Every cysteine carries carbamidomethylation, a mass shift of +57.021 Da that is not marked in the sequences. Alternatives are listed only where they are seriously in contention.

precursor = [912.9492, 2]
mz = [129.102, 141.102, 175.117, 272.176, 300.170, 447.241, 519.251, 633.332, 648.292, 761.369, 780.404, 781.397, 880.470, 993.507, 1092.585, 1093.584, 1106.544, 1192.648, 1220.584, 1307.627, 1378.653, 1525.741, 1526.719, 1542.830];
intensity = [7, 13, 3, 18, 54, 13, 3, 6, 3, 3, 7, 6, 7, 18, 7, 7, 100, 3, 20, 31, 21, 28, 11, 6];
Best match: LWFASNPTFIESAGER [more likely than not, 70%]; or LWFASNPTFLESAGER [less likely, 30%]
I/L variants: identical fragment masses.
Observed mass: 1823.884 Da
Peak labels (first sequence): 175.117 (y1); 272.176 (a2); 300.170 (b2); 447.241 (b3); 519.251 (y5); 648.292 (y6); 761.369 (y7); 1106.544 (y10); 1220.584 (y11); 1307.627 (y12); 1378.653 (y13); 1525.741 (y14)

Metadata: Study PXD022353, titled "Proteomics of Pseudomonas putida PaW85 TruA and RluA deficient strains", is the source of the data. Material from Pseudomonas putida KT2440 was analysed. Experimental condition: strain: PaW85 (KT2440 isogenic); material: whole cells; genotype: truA deletion; medium: M9 glucose + casamino acids; time: mid-log phase. Digestion enzyme: trypsin. The experiment used LTQ Orbitrap XL as its mass spectrometer.